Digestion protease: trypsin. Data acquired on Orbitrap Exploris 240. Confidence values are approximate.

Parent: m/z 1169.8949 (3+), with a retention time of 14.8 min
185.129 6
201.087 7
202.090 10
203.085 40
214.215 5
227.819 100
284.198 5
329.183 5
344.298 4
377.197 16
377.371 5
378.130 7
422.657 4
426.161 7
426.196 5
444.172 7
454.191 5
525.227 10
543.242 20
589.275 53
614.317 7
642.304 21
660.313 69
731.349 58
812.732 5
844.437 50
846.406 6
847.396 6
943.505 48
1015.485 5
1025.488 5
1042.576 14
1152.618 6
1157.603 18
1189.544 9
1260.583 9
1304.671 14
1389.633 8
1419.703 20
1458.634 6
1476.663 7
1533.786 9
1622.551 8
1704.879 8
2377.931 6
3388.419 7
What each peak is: b2 (201.087), b5 (444.172), b6 (543.242), b7 (642.304), b9 (846.406), b12 (1189.544), b13 (1260.583), b14 (1389.633), b15 (1476.663), b5-H2O (426.161), b6-H2O (525.227), b15-H2O (1458.634), a7 (614.317)
First choice: AEGADVVGFDDLAESIQAGNLDFDVVIAAPDAM[Oxidation]R - favoured; alternatively AEGADVVGFDDLAESIQAGNLDFDVVIAAP[Oxidation]DAMR - outside chance